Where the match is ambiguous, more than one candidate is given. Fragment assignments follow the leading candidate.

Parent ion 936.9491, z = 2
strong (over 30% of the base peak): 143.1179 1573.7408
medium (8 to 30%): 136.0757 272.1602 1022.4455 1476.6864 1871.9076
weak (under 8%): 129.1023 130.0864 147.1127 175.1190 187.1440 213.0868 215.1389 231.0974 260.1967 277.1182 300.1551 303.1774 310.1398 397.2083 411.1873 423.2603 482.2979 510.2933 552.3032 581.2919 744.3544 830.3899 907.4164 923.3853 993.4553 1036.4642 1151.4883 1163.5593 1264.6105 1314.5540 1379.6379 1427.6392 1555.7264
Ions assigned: 147.1127: y1, 260.1967: y2, 423.2603: y3, 552.3032: y4, 830.3899: y6, 993.4553: y7, 1163.5593: y9, 1264.6105: y10, 1379.6379: y11, 1476.6864: y12, 1573.7408: y13, 300.1551: b2, 397.2083: b3, 129.1023: y1-H2O, 130.0864: y1-NH3, 1555.7264: y13-H2O, 143.1179: a1, 272.1602: a2, 213.0868: int(PD), 310.1398: int(PPD), 411.1873: int(PPDT), 581.2919: int(PPDTGL), 136.0757: imm(Y)
Top hit: [+57.0215]-IEPPDTGLYYDEYLK
Confidence in the match: moderate
Competing matches: IE[+57.0215]PPDTGLYYDEYLK (very low)
Too few site-determining ions to place the modification firmly.

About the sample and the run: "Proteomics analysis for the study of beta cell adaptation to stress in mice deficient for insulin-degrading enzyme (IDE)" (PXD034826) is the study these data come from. This sample is of Mus musculus origin. Peptides were produced with trypsin as the protease. Instrument | timsTOF. The peak lists were processed by MaxQuant, which moves fragments of known charge to their 1+ m/z.